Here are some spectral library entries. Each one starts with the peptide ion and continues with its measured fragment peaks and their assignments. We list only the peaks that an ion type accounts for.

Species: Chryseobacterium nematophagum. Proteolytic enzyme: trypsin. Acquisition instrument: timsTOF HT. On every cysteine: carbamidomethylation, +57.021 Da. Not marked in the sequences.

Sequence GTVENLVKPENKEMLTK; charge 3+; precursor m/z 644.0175
343.16 <6> (internal-VEN)
357.18 <7> (internal-ENL)
432.23 <7> (y7^2)
492.29 <4> (y4)
596.30 <8> (b6-H2O)
597.28 <10> (b6-NH3)
609.33 <20> (y10^2)
614.32 <5> (b6)
621.33 <8> (y5)
658.87 <18> (y11^2)
763.92 <7> (y13-NH3^2)
863.47 <4> (y7)
1089.56 <88> (y9)
1217.66 <10> (y10)
1316.73 <34> (y11)
1429.81 <30> (y12)
1543.85 <100> (y13)
1654.88 <42> (y14-H2O)
1672.90 <8> (y14)
1753.94 <18> (y15-H2O)
1771.96 <74> (y15)
1873.03 <8> (y16)
1930.03 <49> (p)
Estimated confidence: near certain, 99%